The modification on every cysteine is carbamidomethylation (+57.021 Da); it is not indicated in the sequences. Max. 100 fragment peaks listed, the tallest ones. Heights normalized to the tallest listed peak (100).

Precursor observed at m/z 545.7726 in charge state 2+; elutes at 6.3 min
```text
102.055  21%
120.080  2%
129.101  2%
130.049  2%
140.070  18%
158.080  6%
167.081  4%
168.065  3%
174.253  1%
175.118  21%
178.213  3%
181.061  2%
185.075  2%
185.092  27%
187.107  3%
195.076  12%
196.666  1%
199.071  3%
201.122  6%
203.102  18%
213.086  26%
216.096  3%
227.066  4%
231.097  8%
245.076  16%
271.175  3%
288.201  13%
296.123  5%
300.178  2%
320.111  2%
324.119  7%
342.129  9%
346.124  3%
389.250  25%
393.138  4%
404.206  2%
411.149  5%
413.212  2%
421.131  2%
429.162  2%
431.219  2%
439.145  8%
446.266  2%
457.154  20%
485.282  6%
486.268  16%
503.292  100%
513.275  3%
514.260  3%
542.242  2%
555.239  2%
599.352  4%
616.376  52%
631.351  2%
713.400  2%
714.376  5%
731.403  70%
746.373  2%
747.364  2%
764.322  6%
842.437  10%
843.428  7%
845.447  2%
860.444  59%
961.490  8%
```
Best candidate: ETEDINTLR
ID confidence: 0.99
Modified residues: none
Formula: C44H75N13O19
Mass error: +0.4 ppm
Intensity explained: 75%
Neutral mass: 1089.531 Da
Residues the ladder does not order: none
Fragment annotation: 175.118 -> y1 +R, 288.201 -> y2 +L, 389.250 -> y3 +T, 503.292 -> y4 +N, 616.376 -> y5 +I, 731.403 -> y6 +D, 860.444 -> y7 +E, 961.490 -> y8 +T, 231.097 -> b2 +ET, 271.175 -> y2-NH3, 485.282 -> y4-H2O, 486.268 -> y4-NH3, 599.352 -> y5-NH3, 300.178 -> y5-NH3²⁺, 714.376 -> y6-NH3, 842.437 -> y7-H2O, 213.086 -> b2-H2O, 342.129 -> b3-H2O, 457.154 -> b4-H2O, 102.055 -> a1, 203.102 -> a2, 216.096 -> int(NT), 227.066 -> int(ED-H2O), 245.076 -> int(ED), 346.124 -> int(TED)

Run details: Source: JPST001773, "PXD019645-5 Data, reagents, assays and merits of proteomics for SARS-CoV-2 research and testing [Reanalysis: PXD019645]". Digestion: trypsin. Instrument | Orbitrap Fusion Lumos.